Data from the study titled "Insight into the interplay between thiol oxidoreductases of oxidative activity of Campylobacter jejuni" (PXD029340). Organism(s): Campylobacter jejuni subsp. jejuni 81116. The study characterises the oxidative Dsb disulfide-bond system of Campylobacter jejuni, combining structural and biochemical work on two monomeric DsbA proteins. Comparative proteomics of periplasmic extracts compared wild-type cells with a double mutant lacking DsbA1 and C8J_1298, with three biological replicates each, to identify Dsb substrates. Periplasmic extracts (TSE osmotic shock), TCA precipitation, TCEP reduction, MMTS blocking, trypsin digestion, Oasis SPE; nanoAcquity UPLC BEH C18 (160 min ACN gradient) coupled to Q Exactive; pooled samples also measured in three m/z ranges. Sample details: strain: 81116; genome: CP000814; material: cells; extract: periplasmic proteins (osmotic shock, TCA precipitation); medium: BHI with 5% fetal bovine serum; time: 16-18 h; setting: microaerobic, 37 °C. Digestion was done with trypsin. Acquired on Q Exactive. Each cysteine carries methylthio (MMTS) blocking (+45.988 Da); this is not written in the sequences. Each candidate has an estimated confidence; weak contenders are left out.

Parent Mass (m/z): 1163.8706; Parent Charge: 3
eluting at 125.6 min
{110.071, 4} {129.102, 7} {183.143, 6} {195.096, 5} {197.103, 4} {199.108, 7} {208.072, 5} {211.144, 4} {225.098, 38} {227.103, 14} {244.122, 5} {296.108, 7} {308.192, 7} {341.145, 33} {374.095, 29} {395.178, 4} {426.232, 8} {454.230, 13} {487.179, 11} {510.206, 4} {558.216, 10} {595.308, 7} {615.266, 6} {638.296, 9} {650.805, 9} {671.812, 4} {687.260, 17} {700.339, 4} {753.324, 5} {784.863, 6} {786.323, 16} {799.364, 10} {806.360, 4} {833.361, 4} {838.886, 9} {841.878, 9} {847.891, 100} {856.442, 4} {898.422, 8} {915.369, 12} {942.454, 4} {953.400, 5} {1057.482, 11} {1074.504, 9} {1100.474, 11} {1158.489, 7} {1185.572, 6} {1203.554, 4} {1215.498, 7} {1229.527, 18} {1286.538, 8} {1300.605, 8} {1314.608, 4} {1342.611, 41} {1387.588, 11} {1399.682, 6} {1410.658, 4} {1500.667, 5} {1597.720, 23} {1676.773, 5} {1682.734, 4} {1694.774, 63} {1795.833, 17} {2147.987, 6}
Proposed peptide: SHCIAEVEKDAIPENLPPLTADFAEDKDVCK
Confidence: secure, 99%
Modified residues: only the fixed ones
Theoretical neutral mass: 3488.5972 Da
Precursor error: -2.1 ppm
Matched intensity: 87%
Cleavages seen: 25 of 30
Protein match: Albumin (ALB, P02769)
Position in protein: 310-340
Observed mass: 3488.590 Da
Order not shown by the fragments: S1-H2, K9-D10, P13-E14, A24-E25, C30-K31
Marked peaks: {"296.108": "y2", "395.178": "y3", "510.206": "y4", "638.296": "y5", "753.324": "y6", "953.400": "y8", "1100.474": "y9", "1215.498": "y10", "1286.538": "y11", "1387.588": "y12", "1500.667": "y13", "1597.720": "y14", "799.364": "y14 2+", "1694.774": "y15", "847.891": "y15 2+", "2147.987": "y19", "1074.504": "y19 2+", "225.098": "b2", "374.095": "b3", "487.179": "b4", "558.216": "b5", "687.260": "b6", "786.323": "b7", "915.369": "b8", "1158.489": "b10", "1229.527": "b11", "615.266": "b11 2+", "1342.611": "b12", "671.812": "b12 2+", "784.863": "b14 2+", "1682.734": "b15", "841.878": "b15 2+", "1795.833": "b16", "898.422": "b16 2+", "129.102": "y1-H2O", "1676.773": "y15-H2O", "838.886": "y15-H2O 2+", "833.361": "b15-NH3 2+", "197.103": "a2", "1314.608": "a12", "199.108": "internal PE-CO", "211.144": "internal IP", "227.103": "internal PE", "341.145": "internal PEN", "454.230": "internal IPEN", "595.308": "internal PPLTAD", "110.071": "imm H"}